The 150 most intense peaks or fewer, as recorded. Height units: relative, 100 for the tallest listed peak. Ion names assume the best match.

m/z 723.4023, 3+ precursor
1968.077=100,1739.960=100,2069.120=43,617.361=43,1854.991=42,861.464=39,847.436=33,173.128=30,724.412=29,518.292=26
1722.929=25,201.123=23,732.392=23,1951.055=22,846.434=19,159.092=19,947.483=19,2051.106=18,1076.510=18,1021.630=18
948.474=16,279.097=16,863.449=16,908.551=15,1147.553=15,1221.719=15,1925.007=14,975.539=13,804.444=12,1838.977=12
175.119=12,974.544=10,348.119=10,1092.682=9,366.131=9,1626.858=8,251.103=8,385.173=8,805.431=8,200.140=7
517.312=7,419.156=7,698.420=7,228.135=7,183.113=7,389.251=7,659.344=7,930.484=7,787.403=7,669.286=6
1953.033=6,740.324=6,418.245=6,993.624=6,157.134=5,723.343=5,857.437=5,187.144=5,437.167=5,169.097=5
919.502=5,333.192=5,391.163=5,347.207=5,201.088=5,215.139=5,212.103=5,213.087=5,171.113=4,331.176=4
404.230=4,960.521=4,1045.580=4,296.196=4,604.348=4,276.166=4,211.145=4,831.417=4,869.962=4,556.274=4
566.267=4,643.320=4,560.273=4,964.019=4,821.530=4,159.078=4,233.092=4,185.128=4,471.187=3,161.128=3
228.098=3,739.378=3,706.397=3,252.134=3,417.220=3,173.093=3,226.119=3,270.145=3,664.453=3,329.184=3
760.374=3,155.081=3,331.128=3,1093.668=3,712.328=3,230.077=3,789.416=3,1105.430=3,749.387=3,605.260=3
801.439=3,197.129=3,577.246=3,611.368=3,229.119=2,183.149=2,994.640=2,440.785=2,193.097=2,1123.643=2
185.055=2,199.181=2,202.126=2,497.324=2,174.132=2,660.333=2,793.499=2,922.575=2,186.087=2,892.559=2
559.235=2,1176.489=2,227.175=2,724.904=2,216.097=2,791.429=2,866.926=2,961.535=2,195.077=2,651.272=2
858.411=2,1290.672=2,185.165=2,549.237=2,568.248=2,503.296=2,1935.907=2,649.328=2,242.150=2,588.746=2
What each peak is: y17 1968.077, y15 1739.960, y18 2069.120, y5 617.361, y16 1854.991, a2 173.128, y4 518.292, y15-NH3 1722.929, b2 201.123, y6 732.392, y17-NH3 1951.055, y7 846.434, y8 947.483, y18-H2O 2051.106, y9 1076.510, b9 1021.630, b8 908.551, y10 1147.553, b11 1221.719, y17-H2O²⁺ 975.539, y1 175.119, b10 1092.682, y14 1626.858, y14-NH3²⁺ 805.431, b6 698.420, b2-H2O 183.113, y3 389.251, internal-LA-CO 157.134, internal-TL-CO 187.144, internal-AE 201.088, internal-TL 215.139, b3-H2O 296.196, y2 276.166, internal-PL 211.145, internal-LA 185.128, internal-AE-CO 173.093, internal-ND 230.077, internal-TL-H2O 197.129, b11²⁺ 611.368, internal-LD 229.119, internal-PL-CO 183.149, internal-LL-CO 199.181, b2+i 202.126, a2+i 174.132, internal-LL 227.175, internal-TN 216.097
Interpretation: VTLDLRPLLAETNDVEITR
Confidence: near certain
Chemical formula: C94H162N26O32 | Intensity explained: 57% | Protein match: Type VI lipase immunity protein Tli3 (tli3, Q9I6M8) | Species: Pseudomonas aeruginosa | Residues whose order the peaks leave open: P7-L8

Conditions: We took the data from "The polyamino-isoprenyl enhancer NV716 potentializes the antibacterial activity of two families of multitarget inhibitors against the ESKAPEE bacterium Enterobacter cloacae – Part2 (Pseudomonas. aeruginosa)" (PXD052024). The sample under study is from Pseudomonas aeruginosa BWHPSA046. Recorded for this sample: strain: PAO1; material: total cell lysate; extract: streptavidin enrichment of desthiobiotin-clicked proteins. For digestion, trypsin was used. Instrument of acquisition: Q Exactive Plus. Fragments with a clear isotope pattern were recalculated as singly charged ions.